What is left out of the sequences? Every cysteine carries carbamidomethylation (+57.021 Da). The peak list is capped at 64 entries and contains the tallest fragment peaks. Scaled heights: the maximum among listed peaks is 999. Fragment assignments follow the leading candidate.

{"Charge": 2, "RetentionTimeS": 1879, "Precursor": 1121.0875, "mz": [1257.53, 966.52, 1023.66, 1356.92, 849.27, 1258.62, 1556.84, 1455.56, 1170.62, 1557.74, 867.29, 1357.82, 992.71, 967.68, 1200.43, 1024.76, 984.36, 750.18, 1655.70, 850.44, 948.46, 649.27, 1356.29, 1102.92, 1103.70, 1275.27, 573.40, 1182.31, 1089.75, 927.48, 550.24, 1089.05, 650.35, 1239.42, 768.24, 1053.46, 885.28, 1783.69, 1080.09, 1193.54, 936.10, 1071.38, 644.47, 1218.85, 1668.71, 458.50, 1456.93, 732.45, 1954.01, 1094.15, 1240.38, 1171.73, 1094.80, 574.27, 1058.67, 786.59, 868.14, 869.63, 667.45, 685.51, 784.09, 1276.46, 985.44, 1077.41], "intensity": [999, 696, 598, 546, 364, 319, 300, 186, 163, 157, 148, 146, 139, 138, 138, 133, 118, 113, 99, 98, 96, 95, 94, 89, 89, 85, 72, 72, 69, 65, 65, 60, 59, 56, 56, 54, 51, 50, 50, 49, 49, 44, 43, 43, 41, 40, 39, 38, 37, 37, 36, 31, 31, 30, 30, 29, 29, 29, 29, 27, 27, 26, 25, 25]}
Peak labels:
y4	458.50
y5	573.40
y5 iso1	574.27
y6	644.47
b7-H2O	667.45
b7	685.51
b8-H2O	768.24
b8	786.59
b9-H2O	867.29
b9-H2O iso1	868.14
y8	869.63
b9	885.28
y19^2	936.10
y9-H2O	948.46
y9	966.52
y9 iso1	967.68
b10	984.36
b10 iso1	985.44
y20^2	992.71
y10	1023.66
y10 iso1	1024.76
b11-H2O	1053.46
b11	1071.38
y11	1170.62
y11 iso1	1171.73
b12-H2O	1200.43
y12-H2O	1239.42
y12-H2O iso1	1240.38
y12	1257.53
y12 iso1	1258.62
y13	1356.92
y13 iso1	1357.82
y14	1455.56
y15	1556.84
y15 iso1	1557.74
y16	1655.70
b17	1668.71
b18	1783.69
b20	1954.01
Suggested sequence: EQLGGTVTVVSM[+15.9949]GPPQADVALR - 0.99
Chemical formula: C95H161N27O33S
Error: +6.0 ppm
Share of listed intensity explained: 77%
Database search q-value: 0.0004
Protein: Electron transfer flavoprotein small subunit (acrB_2, A0A136WBL4)
Position in protein: 50-71

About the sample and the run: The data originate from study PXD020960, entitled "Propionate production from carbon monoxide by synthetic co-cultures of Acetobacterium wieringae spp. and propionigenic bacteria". The study covers Acetobacterium wieringae and Anaerotignum neopropionicum DSM 3847. Conditions of this sample: strain: Acetobacterium wieringae strain JM + Anaerotignum neopropionicum DSM 3847; material: cell pellet; treatment: carbon monoxide with 20 mM acetate; medium: basal medium with 1 mM formate, 0.1 g/L yeast extract, 20 mM acetate, CO/N2/CO2 (50:30:20) headspace; time: day 15; extract: SDS lysate, in-gel trypsin digest; fraction: gel slice 2. The digesting enzyme was trypsin. Instrument and fragmentation method: LTQ Orbitrap, CID. Fragments were measured at unit resolution, so match them within 0.5 m/z.